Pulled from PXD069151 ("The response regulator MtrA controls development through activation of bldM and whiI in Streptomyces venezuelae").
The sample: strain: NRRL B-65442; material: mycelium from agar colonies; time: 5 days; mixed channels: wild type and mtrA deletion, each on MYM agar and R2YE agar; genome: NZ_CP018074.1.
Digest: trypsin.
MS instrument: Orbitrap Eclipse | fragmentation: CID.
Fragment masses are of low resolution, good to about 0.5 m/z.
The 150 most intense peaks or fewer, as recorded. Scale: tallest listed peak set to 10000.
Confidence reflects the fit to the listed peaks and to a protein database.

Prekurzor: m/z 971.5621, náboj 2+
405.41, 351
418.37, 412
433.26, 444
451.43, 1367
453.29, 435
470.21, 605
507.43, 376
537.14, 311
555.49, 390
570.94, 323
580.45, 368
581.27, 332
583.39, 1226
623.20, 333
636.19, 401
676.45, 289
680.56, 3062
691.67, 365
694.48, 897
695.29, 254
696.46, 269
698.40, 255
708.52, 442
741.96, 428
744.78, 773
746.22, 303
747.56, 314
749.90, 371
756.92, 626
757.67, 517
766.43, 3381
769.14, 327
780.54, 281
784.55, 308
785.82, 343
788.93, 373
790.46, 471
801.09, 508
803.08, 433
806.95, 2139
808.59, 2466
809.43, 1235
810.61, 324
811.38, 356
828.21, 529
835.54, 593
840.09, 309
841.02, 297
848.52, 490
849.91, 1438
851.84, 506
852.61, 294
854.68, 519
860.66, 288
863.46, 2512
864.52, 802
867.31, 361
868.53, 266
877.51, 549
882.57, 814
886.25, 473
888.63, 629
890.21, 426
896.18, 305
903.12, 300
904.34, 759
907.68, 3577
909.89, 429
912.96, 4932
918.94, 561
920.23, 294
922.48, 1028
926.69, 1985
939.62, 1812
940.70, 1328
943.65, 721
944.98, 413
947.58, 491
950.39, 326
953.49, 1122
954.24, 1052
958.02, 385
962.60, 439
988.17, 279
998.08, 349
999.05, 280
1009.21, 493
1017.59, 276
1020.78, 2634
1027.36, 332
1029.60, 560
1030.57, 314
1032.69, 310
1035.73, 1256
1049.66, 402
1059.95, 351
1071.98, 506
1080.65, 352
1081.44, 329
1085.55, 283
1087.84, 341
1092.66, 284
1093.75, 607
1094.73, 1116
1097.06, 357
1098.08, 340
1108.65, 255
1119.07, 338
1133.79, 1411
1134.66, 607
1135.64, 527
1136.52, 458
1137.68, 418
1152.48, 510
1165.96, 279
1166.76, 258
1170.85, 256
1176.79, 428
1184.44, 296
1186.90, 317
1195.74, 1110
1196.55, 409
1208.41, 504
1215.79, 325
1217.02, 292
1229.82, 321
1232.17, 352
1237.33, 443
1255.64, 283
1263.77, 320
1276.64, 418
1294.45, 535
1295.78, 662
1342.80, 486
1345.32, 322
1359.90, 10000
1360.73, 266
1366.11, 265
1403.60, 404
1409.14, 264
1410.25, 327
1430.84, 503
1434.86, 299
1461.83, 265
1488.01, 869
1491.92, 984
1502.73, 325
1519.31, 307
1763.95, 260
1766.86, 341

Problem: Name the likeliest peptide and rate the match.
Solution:
1. LLDLGAPEIIVNNEK(tmtpro) [99%]

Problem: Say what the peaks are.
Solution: 451.43 y(1) | 580.45 y(2) | 694.48 y(3) | 808.59 y(4) | 907.68 y(5) | 1020.78 y(6) | 1133.79 y(7) | 1359.90 y(9) | 1430.84 y(10) | 1488.01 y(11) | 583.39 b(6) | 1035.73 b(10) | 1491.92 b(14) | 676.45 y(3)-H2O | 555.49 a(6) | 680.56 b(7) or y(9)++ | 695.29 y(3) M+1 | 809.43 y(4) M+1 | 1360.73 y(9) M+1

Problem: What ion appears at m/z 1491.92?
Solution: m/z 1491.92 is due to b(14), that is, the first 14 residues (LLDLGAPEIIVNNE), charge 1+.